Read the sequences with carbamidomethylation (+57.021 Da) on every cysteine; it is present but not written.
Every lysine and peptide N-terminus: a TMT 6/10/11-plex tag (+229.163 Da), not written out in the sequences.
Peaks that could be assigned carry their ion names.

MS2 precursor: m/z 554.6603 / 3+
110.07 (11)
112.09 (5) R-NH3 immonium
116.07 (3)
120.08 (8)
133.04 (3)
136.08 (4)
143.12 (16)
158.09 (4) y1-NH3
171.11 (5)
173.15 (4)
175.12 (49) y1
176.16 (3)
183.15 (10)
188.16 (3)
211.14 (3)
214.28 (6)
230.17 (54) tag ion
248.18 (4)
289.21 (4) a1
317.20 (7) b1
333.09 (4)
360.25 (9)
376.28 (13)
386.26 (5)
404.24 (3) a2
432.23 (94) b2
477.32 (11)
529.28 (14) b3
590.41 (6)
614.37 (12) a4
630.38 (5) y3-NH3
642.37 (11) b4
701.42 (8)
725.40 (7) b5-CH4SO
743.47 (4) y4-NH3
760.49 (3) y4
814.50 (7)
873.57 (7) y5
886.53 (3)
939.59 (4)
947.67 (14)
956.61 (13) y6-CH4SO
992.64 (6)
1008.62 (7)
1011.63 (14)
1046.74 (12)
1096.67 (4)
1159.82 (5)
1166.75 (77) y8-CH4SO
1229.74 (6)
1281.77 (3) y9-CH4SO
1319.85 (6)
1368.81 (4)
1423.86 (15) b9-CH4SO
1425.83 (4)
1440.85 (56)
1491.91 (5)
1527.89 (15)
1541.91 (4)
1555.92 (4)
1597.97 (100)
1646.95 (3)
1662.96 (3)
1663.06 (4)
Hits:
1) SDPIM[+15.9949]LLKDR | 0.99
Formula: C67[13C]8H130N16[15N]2O21S
Calculated monoisotopic mass: 1660.9588 Da
Error: +0.2 ppm
Bond coverage: 7 of 9
Protein: Pyruvate dehydrogenase E1 component subunit alpha, somatic form, mitochondrial (PDHA1, P08559)
Species: Homo sapiens
Observed mass: 1660.959 Da
Order not shown by the fragments: L7-D9

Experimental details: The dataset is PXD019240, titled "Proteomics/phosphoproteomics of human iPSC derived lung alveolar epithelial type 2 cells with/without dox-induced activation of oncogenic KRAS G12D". The sample material stems from Homo sapiens. Sample details: strain: iPSC line with NKX2-1 GFP and SFTPC tdTomato reporters; material: iPSC-derived alveolar epithelial type 2 cells; genotype: doxycycline-inducible KRAS G12D in AAVS1; extract: whole proteome; tmt mix: doxycycline vs vehicle. Digestion was done with trypsin. Spectra were acquired on Q Exactive HF-X. These are deconvoluted peaks, so an ion of higher charge, the precursor included, can appear at its 1+ m/z.